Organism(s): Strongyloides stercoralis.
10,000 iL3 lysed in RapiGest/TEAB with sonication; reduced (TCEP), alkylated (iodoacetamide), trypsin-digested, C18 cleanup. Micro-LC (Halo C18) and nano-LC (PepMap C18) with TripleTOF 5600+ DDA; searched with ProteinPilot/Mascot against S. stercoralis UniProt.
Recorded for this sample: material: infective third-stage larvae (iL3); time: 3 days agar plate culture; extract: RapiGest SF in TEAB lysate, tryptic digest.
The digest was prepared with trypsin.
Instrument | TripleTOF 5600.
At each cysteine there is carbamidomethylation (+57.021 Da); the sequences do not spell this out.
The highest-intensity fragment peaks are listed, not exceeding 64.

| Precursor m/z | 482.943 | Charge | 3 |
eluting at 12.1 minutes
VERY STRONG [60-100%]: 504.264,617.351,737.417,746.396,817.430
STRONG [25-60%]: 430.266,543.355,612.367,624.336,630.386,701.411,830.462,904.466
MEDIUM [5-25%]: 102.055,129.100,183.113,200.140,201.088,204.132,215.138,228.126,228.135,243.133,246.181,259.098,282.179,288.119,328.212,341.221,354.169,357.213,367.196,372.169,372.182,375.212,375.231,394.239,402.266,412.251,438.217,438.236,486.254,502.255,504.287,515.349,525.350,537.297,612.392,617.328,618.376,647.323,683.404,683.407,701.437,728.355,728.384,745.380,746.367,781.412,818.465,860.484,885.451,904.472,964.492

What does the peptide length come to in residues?
The peptide is 13 residues long.

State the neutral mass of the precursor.
Taking the proton mass 1.00728 off the m/z and then multiplying by 3 gives 1445.807 Da.

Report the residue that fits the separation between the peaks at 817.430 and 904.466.
Taking the difference yields 87.036, in agreement with serine (S), residue mass 87.032.

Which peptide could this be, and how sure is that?
KISTLSAELEEVK (99%)

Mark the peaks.
102.055 = imm(E), 201.088 = internal AE, 215.138 = internal TL, 243.133 = internal EL, 246.181 = y2, 288.119 = internal SAE, 357.213 = y3-H2O, 375.231 = y3, 412.251 = b4-H2O, 430.266 = b4, 486.254 = y4-H2O, 504.264 = y4, 525.350 = b5-H2O, 543.355 = b5, 612.367 = b6-H2O, 617.351 = y5, 630.386 = b6, 683.407 = b7-H2O, 701.411 = b7, 728.384 = y6-H2O, 746.396 = y6, 817.430 = y7, 830.462 = b8, 904.466 = y8